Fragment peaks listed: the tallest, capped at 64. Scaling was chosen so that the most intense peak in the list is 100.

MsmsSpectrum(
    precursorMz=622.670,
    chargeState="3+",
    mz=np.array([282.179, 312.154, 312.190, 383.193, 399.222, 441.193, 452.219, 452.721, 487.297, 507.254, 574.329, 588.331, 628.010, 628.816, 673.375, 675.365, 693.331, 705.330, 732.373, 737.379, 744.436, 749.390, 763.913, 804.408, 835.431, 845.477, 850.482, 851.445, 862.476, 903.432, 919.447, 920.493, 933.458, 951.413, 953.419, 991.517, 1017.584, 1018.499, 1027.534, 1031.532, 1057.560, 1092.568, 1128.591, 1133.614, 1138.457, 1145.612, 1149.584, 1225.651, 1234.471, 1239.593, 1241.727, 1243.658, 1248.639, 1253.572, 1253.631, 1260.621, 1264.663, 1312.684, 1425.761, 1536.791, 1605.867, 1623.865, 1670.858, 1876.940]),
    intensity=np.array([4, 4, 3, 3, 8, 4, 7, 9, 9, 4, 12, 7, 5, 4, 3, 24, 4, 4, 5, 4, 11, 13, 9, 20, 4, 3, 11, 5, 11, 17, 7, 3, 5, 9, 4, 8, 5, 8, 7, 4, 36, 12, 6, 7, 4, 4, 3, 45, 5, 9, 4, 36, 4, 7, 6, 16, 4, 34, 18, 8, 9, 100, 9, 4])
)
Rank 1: ELPTLSPAPDTGLSPSKR - 0.99
Mods: none
Share of listed intensity explained: 45%
Cleavages seen: 11 of 17
Protein match: Phosphatidylinositol 4-kinase beta (Pi4kb, Q8BKC8)
Protein positions: 253-270
Taxon: Mus musculus
Observed mass: 1864.988 Da
Order not fixed by the main ion series: E1-L2, P9-D10, G12-L13, P15-R18
Identified fragments: 1623.865 y16, 1225.651 y12, 1057.560 y10, 1312.684 y13, 1425.761 y14, 574.329 y5, 744.436 y7, 487.297 y4, 1605.867 y16-H2O, 763.913 y15^2, 399.222 internal PTLS, 1128.591 y11, 845.477 y8, 312.190 a3

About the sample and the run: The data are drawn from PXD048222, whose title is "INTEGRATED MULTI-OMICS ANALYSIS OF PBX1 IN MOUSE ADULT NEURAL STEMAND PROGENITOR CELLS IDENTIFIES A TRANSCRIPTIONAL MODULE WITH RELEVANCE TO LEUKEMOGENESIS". The sample was sourced from Mus musculus. Digested with trypsin. Acquired on timsTOF Pro 2. Where isotope peaks gave a fragment's charge, it was converted to its singly charged m/z.